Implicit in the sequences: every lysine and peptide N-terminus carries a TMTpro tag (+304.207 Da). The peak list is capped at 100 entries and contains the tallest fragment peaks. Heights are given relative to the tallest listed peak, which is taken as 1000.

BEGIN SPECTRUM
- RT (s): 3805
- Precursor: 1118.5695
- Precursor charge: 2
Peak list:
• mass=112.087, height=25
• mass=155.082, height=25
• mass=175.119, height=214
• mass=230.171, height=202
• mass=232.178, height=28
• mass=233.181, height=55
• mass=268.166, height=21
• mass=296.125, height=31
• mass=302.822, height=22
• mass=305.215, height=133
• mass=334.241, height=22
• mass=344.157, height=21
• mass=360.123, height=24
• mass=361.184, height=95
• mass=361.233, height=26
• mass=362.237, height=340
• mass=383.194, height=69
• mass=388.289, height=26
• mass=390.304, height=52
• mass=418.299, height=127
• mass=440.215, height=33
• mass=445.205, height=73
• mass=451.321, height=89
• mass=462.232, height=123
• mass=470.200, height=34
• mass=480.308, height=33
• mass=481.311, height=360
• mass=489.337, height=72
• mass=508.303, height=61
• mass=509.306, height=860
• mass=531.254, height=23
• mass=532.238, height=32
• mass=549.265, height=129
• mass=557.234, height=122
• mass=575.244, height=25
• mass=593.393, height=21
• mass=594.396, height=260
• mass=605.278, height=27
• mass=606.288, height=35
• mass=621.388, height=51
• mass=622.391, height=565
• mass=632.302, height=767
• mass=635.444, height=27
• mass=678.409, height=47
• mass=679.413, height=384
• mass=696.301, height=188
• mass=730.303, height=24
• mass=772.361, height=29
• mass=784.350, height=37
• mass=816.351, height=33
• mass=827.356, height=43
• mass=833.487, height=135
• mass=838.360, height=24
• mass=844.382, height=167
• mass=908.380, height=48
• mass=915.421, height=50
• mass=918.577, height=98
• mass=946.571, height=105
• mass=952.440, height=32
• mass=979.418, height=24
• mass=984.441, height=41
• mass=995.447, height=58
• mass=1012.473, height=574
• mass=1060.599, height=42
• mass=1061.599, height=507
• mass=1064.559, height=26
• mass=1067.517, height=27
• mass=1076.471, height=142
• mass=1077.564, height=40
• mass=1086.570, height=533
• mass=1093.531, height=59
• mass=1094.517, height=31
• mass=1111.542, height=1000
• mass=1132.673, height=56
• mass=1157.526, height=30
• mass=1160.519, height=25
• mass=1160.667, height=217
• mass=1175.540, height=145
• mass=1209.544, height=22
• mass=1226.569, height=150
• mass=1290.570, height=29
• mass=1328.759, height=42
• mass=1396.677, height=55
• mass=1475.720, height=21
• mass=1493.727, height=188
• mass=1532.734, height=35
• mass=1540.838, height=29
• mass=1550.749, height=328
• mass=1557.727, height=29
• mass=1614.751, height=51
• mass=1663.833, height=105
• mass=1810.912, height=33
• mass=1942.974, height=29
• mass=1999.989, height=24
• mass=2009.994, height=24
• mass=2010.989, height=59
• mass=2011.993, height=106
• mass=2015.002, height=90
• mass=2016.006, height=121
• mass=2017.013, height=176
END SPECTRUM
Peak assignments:
- y1 +R, 175.119
- y3 +GE, 361.184
- y4 +T, 462.232
- y5 +S, 549.265
- y6 +M(ox), 696.301
- y8 +PD, 908.380
- y9 +A, 979.418
- y10 +P, 1076.471
- y11 +V, 1175.540
- y12 +D, 1290.570
- y15 +PGI, 1557.727
- y16 +G, 1614.751
- b1 +G, 362.237
- b2 +F, 509.306
- b3 +I, 622.391
- b4 +G, 679.413
- b6 +PG, 833.487
- b7 +I, 946.571
- b8 +D, 1061.599
- b9 +V, 1160.667
- b11 +PA, 1328.759
- b13 +PD, 1540.838
- y3-NH3, 344.157
- y4-NH3, 445.205
- y5-H2O, 531.254
- y5-NH3, 532.238
- y6-CH4SO, 632.302
- y8-CH4SO, 844.382
- y9-CH4SO, 915.421
- y10-CH4SO, 1012.473
- y11-CH4SO, 1111.542
- y11-H2O, 1157.526
- y12-CH4SO, 1226.569
- y14-CH4SO, 1396.677
- y15-CH4SO, 1493.727
- y16-CH4SO, 1550.749
- y17-CH4SO, 1663.833
- y18-CH4SO, 1810.912
- a1, 334.241
- a2, 481.311
- a3, 594.396
- a7, 918.577
- a9, 1132.673
- prec-CH4SO^2, 1086.570
- int GP, 155.082
- int IGP, 268.166
- int PDM(ox), 360.123
- int PGID, 383.194
- Imm-R-NH3, 112.087
- whole tag, 305.215
Putative peptide: GFIGPGIDVPAPDM(ox)STGER (prob. 0.99)
Modifications: oxidation on M14
Calculated monoisotopic mass: 2235.1166 Da
Bond coverage: 15 of 18
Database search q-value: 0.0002
Protein match: Glutamate dehydrogenase 1, mitochondrial (Glud1, P26443)
Residues: 213-231
Neutral mass: 2235.124 Da
Stretches of unproven order: P5-G6, P12-D13, G17-E18

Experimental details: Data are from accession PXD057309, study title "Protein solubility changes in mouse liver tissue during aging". Material from Mus musculus was analysed. Sample details: run type: fraction series; material: liver; fraction: 40. The proteins underwent trypsin digestion. Mass spectrometer Orbitrap Exploris 480, fragmentation HCD.